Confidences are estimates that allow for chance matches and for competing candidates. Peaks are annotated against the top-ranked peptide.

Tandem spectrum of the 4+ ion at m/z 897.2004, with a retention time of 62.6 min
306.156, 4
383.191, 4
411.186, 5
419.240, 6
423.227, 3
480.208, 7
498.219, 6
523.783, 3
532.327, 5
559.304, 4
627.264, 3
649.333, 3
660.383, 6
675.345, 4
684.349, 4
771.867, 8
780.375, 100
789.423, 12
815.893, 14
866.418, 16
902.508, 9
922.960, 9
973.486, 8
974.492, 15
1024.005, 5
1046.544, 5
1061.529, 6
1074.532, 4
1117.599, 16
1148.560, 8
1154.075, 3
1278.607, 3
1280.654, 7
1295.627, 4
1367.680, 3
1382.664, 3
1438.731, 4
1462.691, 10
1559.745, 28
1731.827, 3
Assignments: 780.375 -> y15++; 1559.745 -> y15+; 866.418 -> y17++; 1117.599 -> b11+; 815.893 -> y16++; 789.423 -> b7+; 1462.691 -> y14+; 902.508 -> b8+; 922.960 -> y18++; 973.486 -> y19++; 771.867 -> y15-NH3++; 1280.654 -> b12+; 419.240 -> b4+; 660.383 -> b6+; 1024.005 -> y20++; 532.327 -> b5+; 559.304 -> b11++; 1074.532 -> y21++; 306.156 -> b3+; 675.345 -> b13-H2O++; 684.349 -> b13++; 1438.731 -> b14+; 523.783 -> b10++; 1278.607 -> y12+; 423.227 -> y3+; 1731.827 -> y17+
Possible peptides: {"PAHILQEISGAYSATTTITAPPSGGQQNGGEKFEK": "99%"}
Modified residues: none
Mass error: -0.6 ppm
Intensity explained: 79%
Protein: Stearoyl-CoA desaturase 2 (Scd2, P13011)
Protein positions: 2-36
Observed mass: 3584.772 Da
Residues whose order the peaks leave open: P1-H3, S9-G10, P22-S23, G24-K32, F33-K35

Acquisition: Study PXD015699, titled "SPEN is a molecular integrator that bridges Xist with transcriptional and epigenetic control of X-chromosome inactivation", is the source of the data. Source organism: Mus musculus. Recorded for this sample: material: nuclear extract; extract: GFP-trap immunoprecipitate. Digestion was done with trypsin. MS/MS on Q Exactive HF-X, fragmentation by HCD.